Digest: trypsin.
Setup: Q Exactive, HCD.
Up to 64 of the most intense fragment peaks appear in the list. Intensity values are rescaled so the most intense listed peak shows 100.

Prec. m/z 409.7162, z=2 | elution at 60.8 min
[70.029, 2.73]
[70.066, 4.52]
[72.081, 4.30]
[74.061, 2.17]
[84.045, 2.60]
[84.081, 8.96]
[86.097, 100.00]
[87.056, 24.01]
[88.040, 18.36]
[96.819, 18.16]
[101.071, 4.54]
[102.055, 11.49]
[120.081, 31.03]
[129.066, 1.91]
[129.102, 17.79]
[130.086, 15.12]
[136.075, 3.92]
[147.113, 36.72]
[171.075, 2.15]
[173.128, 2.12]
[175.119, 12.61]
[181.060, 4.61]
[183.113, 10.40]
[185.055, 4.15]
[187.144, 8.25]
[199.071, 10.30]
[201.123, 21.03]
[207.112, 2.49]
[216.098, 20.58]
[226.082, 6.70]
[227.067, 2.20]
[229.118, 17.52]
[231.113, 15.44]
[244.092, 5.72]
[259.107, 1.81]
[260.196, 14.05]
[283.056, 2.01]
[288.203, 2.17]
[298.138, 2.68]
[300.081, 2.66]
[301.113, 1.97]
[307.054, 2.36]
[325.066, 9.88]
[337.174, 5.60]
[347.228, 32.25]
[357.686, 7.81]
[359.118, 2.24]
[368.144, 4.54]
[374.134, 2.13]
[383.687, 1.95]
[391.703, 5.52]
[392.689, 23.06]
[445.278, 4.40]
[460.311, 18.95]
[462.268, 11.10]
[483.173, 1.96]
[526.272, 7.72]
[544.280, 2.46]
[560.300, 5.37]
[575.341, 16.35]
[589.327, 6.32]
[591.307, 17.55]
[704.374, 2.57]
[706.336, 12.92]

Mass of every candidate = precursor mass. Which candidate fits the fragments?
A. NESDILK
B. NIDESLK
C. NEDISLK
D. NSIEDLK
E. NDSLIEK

Choose C, NEDISLK.

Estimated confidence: 99%
Explained peaks:
86.097: Imm-L/I
147.113: y(1)+
347.228: y(3)+
87.056: a(1)+
201.123: internal IS
216.098: a(2)+
460.311: y(4)+
88.040: Imm-D
129.102: y(1)-H2O+
229.118: internal DI
575.341: y(5)+
130.086: y(1)-NH3+
260.196: y(2)+
102.055: Imm-E
183.113: internal IS-H2O
84.081: Imm-K-NH3
226.082: b(2)-H2O+
244.092: b(2)+
84.045: Imm-E-H2O
704.374: y(6)+
359.118: b(3)+
227.067: b(2)-NH3+
173.128: internal IS-CO